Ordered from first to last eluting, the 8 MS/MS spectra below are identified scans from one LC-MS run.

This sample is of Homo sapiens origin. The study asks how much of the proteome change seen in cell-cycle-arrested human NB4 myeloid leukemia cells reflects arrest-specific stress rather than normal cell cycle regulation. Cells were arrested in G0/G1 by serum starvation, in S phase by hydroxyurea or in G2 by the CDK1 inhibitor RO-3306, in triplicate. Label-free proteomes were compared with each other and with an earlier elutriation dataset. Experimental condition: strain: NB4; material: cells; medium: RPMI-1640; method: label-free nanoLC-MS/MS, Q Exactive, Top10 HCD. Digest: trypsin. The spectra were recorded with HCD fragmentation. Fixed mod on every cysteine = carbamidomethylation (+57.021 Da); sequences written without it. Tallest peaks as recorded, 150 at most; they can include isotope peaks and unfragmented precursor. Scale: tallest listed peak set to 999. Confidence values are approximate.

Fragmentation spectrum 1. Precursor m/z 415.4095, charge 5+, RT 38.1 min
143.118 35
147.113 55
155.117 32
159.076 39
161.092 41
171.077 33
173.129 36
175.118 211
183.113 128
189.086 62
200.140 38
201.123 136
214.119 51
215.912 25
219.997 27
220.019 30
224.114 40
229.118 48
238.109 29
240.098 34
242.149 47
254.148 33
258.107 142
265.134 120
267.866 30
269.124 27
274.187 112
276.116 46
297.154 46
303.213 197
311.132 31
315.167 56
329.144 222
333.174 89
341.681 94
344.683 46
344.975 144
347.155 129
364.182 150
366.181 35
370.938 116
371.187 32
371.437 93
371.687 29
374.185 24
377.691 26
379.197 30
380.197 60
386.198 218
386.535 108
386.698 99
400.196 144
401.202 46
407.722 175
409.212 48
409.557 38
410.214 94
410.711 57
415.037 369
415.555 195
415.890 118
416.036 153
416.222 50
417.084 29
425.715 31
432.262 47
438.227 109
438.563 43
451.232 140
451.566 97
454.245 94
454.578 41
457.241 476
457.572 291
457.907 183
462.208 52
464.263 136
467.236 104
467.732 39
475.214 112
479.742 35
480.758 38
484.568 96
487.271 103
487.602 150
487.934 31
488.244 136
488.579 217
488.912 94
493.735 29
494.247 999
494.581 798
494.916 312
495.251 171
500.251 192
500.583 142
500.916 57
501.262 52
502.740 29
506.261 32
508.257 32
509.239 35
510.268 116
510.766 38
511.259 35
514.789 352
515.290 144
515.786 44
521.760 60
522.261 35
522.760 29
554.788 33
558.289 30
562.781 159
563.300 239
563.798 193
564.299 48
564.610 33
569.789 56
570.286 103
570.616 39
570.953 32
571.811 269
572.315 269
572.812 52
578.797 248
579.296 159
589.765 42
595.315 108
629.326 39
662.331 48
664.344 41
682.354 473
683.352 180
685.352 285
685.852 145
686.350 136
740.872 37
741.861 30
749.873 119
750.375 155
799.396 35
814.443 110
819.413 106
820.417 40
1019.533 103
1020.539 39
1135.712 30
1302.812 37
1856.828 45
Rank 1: TSSAQVEGGVHSLHSYEKR with an M+1 precursor
Confidence: 90%
Interpreted peaks:
  457.24 y12³⁺
  682.35 y5
  457.57 y12³⁺ M+1
  685.35 y12²⁺
  578.80 y9²⁺
  329.14 b4-H2O
  386.20 y9³⁺
  175.12 y1
  303.21 y2
  500.25 y13³⁺
  457.91 y12³⁺ M+2
  683.35 y5 M+1
  579.30 y9²⁺ M+1
  750.38 y13²⁺ M+1
  685.85 y12²⁺ M+1
  500.58 y13³⁺ M+1
  258.11 b3-H2O
  686.35 y12²⁺ M+2
  347.16 b4
  749.87 y13²⁺
  510.27 y8²⁺
  475.21 b5
  438.23 y11³⁺
  595.32 y4
  386.54 y9³⁺ M+1
  819.41 y6
  1019.53 y8
  570.29 y9-NH3²⁺
  341.68 y5²⁺
  410.21 y6²⁺
  189.09 b2
  500.92 y13³⁺ M+2
  569.79 y9-H2O²⁺
  501.26 y8-H2O²⁺
  214.12 int(GGV)
  432.26 y3
  276.12 b3
  438.56 y11³⁺ M+1
  161.09 a2
  664.34 y5-H2O
  820.42 y6 M+1
  1020.54 y8 M+1
  510.77 y8²⁺ M+1
  740.87 y13-H2O²⁺
  799.40 y14²⁺
  171.08 b2-H2O

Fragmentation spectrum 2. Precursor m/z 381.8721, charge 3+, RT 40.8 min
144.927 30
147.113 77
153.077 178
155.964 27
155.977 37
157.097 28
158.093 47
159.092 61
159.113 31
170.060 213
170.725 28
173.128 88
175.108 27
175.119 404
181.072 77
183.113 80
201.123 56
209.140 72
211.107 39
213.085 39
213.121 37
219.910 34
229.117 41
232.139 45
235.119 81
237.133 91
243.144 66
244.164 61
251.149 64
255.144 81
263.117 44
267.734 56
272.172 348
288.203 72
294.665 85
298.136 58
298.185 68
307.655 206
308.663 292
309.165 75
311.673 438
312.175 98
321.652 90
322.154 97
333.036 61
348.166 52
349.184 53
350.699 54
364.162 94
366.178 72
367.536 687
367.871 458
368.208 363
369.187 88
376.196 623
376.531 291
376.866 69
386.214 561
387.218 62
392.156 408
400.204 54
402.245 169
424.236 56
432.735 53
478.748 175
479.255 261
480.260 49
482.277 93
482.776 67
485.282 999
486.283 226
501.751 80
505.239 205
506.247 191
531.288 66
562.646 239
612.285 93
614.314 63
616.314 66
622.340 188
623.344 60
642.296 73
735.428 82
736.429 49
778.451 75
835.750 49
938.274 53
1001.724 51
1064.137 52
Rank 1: [Carbamyl]-HVELHVNPR
Confidence: 99%
Interpreted peaks:
  485.28 y4
  376.20 prec-NH3³⁺
  386.21 y3
  311.67 y5²⁺
  175.12 y1
  272.17 y2
  376.53 prec-NH3³⁺ M+1
  486.28 y4 M+1
  622.34 y5
  153.08 a1
  312.18 y5²⁺ M+1
  482.28 y8²⁺
  237.13 int(HV)
  369.19 y3-NH3
  735.43 y6
  255.14 y2-NH3
  181.07 b1
  209.14 int(HV-CO)
  376.87 prec-NH3³⁺ M+2
  482.78 y8²⁺ M+1
  243.14 y4²⁺
  251.15 int(LH)
  387.22 y3 M+1
  623.34 y5 M+1
  201.12 int(VE-CO)
  432.74 y7²⁺
  736.43 y6 M+1
  158.09 y1-NH3
  229.12 int(VE)
  211.11 int(VE-H2O)

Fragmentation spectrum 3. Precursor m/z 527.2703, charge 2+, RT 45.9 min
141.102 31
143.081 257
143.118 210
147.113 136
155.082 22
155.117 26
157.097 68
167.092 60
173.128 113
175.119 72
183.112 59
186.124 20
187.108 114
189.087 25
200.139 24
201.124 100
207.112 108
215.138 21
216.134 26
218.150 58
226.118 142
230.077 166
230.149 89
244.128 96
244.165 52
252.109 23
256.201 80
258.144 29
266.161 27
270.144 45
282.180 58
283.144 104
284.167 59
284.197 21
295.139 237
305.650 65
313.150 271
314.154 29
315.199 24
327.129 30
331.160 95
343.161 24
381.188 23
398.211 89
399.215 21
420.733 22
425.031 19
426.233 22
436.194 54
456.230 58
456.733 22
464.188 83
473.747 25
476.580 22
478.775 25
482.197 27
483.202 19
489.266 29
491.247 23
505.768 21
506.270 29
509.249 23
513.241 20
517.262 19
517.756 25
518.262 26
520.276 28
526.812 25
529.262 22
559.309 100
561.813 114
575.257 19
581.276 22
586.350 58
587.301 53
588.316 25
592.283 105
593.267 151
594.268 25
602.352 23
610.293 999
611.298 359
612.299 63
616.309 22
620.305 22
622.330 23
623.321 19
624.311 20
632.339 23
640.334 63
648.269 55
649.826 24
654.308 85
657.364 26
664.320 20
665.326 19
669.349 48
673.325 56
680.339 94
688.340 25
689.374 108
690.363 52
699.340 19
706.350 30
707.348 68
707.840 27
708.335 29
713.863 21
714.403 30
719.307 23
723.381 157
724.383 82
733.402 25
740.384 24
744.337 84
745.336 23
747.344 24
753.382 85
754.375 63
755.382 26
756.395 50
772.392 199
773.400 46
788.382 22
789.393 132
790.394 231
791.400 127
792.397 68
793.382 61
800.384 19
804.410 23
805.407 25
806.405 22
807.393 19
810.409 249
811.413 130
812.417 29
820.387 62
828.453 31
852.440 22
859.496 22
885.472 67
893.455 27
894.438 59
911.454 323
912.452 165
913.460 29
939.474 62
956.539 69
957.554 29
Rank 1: [Carbamyl]-VTSLPDNHK
Confidence: 99%
Interpreted peaks:
  610.29 y5
  611.30 y5 M+1
  911.45 y8
  313.15 b3-H2O
  143.08 b1
  810.41 y7
  230.08 int(DN)
  912.45 y8 M+1
  723.38 y6
  593.27 y5-NH3
  226.12 b2-H2O
  147.11 y1
  811.41 y7 M+1
  173.13 int(SL-CO)
  592.28 y5-H2O
  201.12 int(SL)
  244.13 b2
  331.16 b3
  398.21 y3
  464.19 int(PDNH)
  724.38 y6 M+1
  305.65 y5²⁺
  612.30 y5 M+2
  793.38 y7-NH3
  894.44 y8-NH3
  183.11 int(SL-H2O)
  284.17 y2
  456.23 y8²⁺
  327.13 int(PDN)
  706.35 y6-NH3
  913.46 y8 M+2
  812.42 y7 M+2
  314.15 b3-H2O M+1
  266.16 y2-H2O
  216.13 a2
  518.26 prec-H2O²⁺
  189.09 int(TS)
  594.27 y5-NH3 M+1
  381.19 y3-NH3
  252.11 int(NH)
  426.23 b4-H2O
  456.73 y8²⁺ M+1
  399.22 y3 M+1
  513.24 y4

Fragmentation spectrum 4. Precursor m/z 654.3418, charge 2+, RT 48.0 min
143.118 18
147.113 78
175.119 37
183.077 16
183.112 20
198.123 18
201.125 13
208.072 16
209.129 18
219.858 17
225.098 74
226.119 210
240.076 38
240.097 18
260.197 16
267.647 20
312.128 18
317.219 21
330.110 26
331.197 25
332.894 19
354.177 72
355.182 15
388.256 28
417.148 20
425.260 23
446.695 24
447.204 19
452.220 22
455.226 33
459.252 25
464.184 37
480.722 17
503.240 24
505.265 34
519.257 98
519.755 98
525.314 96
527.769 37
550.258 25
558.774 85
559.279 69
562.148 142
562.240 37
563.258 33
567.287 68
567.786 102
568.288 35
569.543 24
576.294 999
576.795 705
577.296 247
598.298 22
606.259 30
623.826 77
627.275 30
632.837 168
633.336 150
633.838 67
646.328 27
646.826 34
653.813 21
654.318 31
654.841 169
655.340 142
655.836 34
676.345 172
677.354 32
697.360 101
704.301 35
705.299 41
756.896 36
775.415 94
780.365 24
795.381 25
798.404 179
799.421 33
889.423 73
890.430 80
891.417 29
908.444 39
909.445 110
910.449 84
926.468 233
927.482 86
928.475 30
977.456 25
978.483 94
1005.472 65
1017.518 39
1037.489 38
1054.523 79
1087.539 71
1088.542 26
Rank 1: [Carbamyl]-LPQQTGDHAGIK
Confidence: 99%
Interpreted peaks:
  576.29 y11²⁺
  576.80 y11²⁺ M+1
  577.30 y11²⁺ M+2
  926.47 y9
  226.12 int(PQ)
  798.40 y8
  909.45 y9-NH3
  567.79 y11-NH3²⁺
  697.36 y7
  519.76 y10-NH3²⁺ M+1
  519.26 y10-NH3²⁺
  525.31 y5
  910.45 y9-NH3 M+1
  1054.52 y10
  147.11 y1
  354.18 int(PQQ)
  567.29 y11-H2O²⁺
  527.77 y10²⁺
  568.29 y11-NH3²⁺ M+1
  455.23 y9-NH3²⁺
  627.28 int(PQQTGD)
  388.26 y4
  317.22 y3
  198.12 int(PQ-CO)
  260.20 y2
  355.18 int(PQQ) M+1

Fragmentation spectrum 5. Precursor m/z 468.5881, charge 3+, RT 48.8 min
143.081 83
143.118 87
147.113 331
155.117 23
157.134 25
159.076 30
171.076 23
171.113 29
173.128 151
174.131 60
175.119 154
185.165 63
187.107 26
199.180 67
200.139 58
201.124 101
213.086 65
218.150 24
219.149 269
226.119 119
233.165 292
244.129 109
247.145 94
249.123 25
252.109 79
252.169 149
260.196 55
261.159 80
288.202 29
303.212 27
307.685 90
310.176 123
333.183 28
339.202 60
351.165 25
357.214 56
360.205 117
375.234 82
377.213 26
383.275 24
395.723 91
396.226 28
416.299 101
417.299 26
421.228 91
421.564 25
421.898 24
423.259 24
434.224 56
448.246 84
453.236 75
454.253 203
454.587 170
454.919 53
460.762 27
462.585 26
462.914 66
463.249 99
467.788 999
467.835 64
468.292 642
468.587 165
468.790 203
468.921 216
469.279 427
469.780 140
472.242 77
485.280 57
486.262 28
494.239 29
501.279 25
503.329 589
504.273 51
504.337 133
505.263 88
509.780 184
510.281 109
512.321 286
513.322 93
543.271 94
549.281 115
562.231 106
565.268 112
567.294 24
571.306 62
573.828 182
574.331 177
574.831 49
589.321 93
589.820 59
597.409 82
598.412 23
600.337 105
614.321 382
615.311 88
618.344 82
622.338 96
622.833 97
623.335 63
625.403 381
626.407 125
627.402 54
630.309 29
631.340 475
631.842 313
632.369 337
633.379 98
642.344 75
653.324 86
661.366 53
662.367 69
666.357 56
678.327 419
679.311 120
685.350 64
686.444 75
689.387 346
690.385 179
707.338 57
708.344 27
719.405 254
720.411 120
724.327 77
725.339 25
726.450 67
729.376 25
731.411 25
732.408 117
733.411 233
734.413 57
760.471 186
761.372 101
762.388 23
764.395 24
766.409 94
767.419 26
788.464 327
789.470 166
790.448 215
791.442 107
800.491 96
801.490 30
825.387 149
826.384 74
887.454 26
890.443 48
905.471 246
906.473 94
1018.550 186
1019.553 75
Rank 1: [Carbamyl]-VDKLDASESLRK
Confidence: 99%
Interpreted peaks:
  503.33 y4
  631.34 y11²⁺
  614.32 b5
  632.37 y5
  147.11 y1
  631.84 y11²⁺ M+1
  719.41 y6
  905.47 y8
  468.92 prec³⁺ M+1
  790.45 y7
  1018.55 y9
  509.78 y9²⁺
  573.83 y10²⁺
  574.33 y10²⁺ M+1
  468.59 prec³⁺
  252.17 y4²⁺
  504.34 y4 M+1
  720.41 y6 M+1
  360.21 y6²⁺
  510.28 y9²⁺ M+1
  416.30 y3
  463.25 prec-NH3³⁺ M+1
  633.38 y5 M+1
  622.83 y11-NH3²⁺
  622.34 y11-H2O²⁺
  906.47 y8 M+1
  421.23 y11³⁺
  395.72 y7²⁺
  307.69 y5-H2O²⁺
  143.08 b1
  472.24 int(DKLD)
  453.24 y8²⁺
  1019.55 y9 M+1
  462.91 prec-NH3³⁺
  685.35 b6
  623.34 y11-NH3²⁺ M+1
  200.14 y3-NH3²⁺
  357.21 int(DKL)
  574.83 y10²⁺ M+2
  396.23 y7²⁺ M+1
  303.21 y2
  417.30 y3 M+1
  462.59 prec-H2O³⁺
  887.45 y8-H2O
  421.56 y11³⁺ M+1
  421.90 y11³⁺ M+2

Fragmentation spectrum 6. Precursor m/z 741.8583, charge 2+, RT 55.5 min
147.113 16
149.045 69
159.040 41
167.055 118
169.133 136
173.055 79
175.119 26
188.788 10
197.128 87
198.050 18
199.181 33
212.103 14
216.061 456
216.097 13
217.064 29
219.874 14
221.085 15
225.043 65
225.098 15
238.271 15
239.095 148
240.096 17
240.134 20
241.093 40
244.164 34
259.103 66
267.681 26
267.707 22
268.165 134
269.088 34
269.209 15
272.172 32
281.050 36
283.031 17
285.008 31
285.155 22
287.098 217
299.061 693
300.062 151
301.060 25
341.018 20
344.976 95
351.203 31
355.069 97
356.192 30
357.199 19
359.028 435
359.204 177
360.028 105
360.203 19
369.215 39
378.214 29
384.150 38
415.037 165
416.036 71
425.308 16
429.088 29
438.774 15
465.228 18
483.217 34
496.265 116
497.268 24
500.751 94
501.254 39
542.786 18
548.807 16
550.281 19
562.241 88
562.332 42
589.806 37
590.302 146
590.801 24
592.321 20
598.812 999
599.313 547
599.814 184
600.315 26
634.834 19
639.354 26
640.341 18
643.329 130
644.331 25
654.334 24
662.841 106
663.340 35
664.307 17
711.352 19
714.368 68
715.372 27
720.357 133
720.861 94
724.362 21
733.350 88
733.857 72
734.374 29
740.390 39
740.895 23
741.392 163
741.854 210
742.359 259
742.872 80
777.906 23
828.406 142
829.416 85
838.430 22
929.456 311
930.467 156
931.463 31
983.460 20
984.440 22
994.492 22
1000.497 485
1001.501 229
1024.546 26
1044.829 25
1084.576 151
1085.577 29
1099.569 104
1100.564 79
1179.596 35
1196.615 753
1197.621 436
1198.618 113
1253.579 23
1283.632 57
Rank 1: [Carbamyl]-DGAPVATNAFHSPR
Confidence: 99%
Interpreted peaks:
  598.81 y11²⁺
  1196.62 y11
  599.31 y11²⁺ M+1
  1000.50 y9
  216.06 b2
  1197.62 y11 M+1
  929.46 y8
  742.36 prec²⁺ M+1
  1001.50 y9 M+1
  287.10 b3
  741.85 prec²⁺
  599.81 y11²⁺ M+2
  359.20 y3
  930.47 y8 M+1
  590.30 y11-NH3²⁺
  828.41 y7
  169.13 int(PV-CO)
  268.17 int(APV)
  643.33 y5
  496.27 y4
  1198.62 y11 M+2
  662.84 y13²⁺
  1099.57 y10
  500.75 y9²⁺
  733.35 prec-NH3²⁺
  197.13 int(PV)
  829.42 y7 M+1
  1100.56 y10 M+1
  733.86 prec-NH3²⁺ M+1
  714.37 y6
  259.10 a3
  159.04 b1
  369.22 int(PVAT)
  501.25 y9²⁺ M+1
  384.15 b4
  589.81 y11-H2O²⁺
  663.34 y13²⁺ M+1
  1179.60 y11-NH3
  269.09 b3-H2O
  483.22 b5
  272.17 y2
  931.46 y8 M+2
  217.06 b2 M+1
  715.37 y6 M+1
  600.32 y11²⁺ M+3
  175.12 y1
  644.33 y5 M+1
  590.80 y11-NH3²⁺ M+1
  654.33 y13-NH3²⁺
  497.27 y4 M+1
  983.46 y9-NH3
  550.28 y10²⁺
  198.05 b2-H2O
  465.23 y8²⁺
  225.10 int(HS)
  216.10 int(TN)

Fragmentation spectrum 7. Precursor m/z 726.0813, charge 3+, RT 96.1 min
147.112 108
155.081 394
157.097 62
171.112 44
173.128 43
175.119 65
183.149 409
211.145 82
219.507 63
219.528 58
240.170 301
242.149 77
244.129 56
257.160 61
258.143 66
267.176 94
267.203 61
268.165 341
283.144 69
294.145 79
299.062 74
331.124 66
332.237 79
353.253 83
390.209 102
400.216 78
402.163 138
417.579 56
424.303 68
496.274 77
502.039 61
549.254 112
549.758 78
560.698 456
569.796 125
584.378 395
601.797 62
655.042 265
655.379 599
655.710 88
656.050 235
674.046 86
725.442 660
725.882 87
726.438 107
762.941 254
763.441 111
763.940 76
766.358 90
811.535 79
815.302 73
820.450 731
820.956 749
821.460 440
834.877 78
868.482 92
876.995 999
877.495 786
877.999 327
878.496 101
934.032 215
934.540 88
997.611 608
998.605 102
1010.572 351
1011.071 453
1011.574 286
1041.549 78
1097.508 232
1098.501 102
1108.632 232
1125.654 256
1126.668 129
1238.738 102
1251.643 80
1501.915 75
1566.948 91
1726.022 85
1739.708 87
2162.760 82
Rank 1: [Carbamyl]-IGPILDTNALQGEVKPVLQK
Confidence: 99%
Interpreted peaks:
  877.00 y16²⁺
  877.50 y16²⁺ M+1
  820.96 y15²⁺ M+1
  820.45 y15²⁺
  997.61 y9
  655.38 y18³⁺ M+1
  1011.07 y19²⁺ M+1
  821.46 y15²⁺ M+2
  183.15 int(PI-CO)
  584.38 y5
  155.08 int(GP)
  1010.57 y19²⁺
  268.17 int(GPI)
  878.00 y16²⁺ M+2
  1011.57 y19²⁺ M+2
  655.04 y18³⁺
  1125.65 y10
  762.94 y14²⁺
  1108.63 y10-NH3
  402.16 int(DTNA)
  763.44 y14²⁺ M+1
  147.11 y1
  1238.74 y11
  998.61 y9 M+1
  878.50 y16²⁺ M+3
  868.48 y16-NH3²⁺
  655.71 y18³⁺ M+2
  674.05 y19³⁺
  211.15 int(PI)
  811.54 y7
  400.22 int(TNAL)
  242.15 int(LQ)
  763.94 y14²⁺ M+2
  331.12 int(DTN)
  258.14 y2-NH3
  157.10 b1
  257.16 y2-H2O

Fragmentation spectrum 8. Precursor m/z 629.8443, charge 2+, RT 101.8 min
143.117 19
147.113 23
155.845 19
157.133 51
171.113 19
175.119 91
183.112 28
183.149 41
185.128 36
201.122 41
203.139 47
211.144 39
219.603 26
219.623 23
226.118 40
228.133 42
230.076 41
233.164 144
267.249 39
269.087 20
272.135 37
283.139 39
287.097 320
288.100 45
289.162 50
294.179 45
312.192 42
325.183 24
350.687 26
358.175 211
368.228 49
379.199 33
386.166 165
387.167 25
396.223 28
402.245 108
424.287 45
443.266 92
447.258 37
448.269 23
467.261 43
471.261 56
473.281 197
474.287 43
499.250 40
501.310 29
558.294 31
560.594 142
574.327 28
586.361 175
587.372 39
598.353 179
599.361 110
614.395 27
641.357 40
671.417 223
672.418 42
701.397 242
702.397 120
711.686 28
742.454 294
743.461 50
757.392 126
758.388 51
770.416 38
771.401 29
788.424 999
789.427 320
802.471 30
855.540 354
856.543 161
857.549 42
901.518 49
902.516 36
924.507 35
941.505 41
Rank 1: [Gln->pyro-Glu]-QVFISDIALNR
Confidence: 99%
Interpreted peaks:
  788.42 y7
  789.43 y7 M+1
  701.40 y6
  358.18 b3
  473.28 y4
  586.36 y5
  702.40 y6 M+1
  402.25 y3
  443.27 a4
  175.12 y1
  471.26 b4
  157.13 int(IA-CO)
  289.16 y2
  901.52 y8
  474.29 y4 M+1
  228.13 int(LN)
  201.12 int(IS)
  770.42 y7-H2O
  272.14 y2-NH3
  447.26 int(VFIS)
  902.52 y8 M+1
  185.13 int(IA)
  558.29 b5
  771.40 y7-NH3
  574.33 y10²⁺
  183.11 a2